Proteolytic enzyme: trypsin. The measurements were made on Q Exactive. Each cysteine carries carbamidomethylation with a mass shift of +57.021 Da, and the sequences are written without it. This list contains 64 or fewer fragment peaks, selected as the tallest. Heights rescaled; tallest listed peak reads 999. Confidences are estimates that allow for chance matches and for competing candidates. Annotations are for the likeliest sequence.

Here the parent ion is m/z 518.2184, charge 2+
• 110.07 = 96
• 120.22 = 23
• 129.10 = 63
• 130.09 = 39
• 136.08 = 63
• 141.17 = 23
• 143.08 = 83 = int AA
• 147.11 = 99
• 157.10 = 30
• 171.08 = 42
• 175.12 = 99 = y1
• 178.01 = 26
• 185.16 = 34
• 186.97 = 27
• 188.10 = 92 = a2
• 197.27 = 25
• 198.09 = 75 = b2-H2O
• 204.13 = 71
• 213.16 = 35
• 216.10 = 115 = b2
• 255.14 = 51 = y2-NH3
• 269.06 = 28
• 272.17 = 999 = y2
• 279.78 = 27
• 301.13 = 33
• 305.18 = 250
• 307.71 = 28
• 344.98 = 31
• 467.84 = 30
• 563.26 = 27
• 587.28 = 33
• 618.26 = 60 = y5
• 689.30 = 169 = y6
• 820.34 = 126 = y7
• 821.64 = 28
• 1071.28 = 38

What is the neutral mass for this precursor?
1034.422 Da, which is the difference m/z − 1.00728 multiplied by 2.

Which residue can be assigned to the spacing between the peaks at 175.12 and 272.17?
The difference is 97.05, which corresponds to proline (P), residue mass 97.05.

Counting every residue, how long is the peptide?
Residue count: 9.

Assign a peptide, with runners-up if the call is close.
NTMAACDPR
Confidence: secure, 99%

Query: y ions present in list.
y1, y2, y5, y6 and y7.

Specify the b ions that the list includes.
b2.

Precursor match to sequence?
Error in ppm: -4.9 (calculated m/z 518.2210).